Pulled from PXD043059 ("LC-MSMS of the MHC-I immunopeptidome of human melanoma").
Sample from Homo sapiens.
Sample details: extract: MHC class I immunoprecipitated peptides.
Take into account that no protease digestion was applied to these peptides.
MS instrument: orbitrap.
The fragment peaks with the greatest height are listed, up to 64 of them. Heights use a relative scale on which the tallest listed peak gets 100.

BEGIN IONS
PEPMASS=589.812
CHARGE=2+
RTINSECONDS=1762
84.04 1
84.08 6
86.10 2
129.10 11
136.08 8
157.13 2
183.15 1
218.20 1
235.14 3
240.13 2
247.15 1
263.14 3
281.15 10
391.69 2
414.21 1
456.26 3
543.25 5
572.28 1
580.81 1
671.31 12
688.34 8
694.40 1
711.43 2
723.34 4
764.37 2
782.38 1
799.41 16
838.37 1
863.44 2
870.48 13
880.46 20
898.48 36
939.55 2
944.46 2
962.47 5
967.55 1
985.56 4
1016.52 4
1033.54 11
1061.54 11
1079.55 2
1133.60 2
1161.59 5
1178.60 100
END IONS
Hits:
1) REQEQKVYV, high, 99%
PTMs: none; Formula: C51H83N15O17; Explained intensity: 48%; Cleavages seen: 6 of 8; Protein match: NADPH-dependent diflavin oxidoreductase 1 (NDOR1, Q9UHB4); Protein positions: 516-524; Organism: Homo sapiens; Precursor neutral mass: 1177.609 Da; Order taken from the database: R1-Q3
Ion assignments: {"immonium E-18": 84.04, "immonium K-17": 84.08, "immonium Y": 136.08, "y(2)-18": 263.14, "y(2)": 281.15, "b(6)-17^2": 391.69, "b(3)": 414.21, "b(4)": 543.25, "parent-18^2": 580.81, "b(5)": 671.31, "b(6)-17": 782.38, "b(6)": 799.41, "a(7)": 870.48, "b(7)-18": 880.46, "b(7)": 898.48, "a(8)": 1033.54, "b(8)": 1061.54}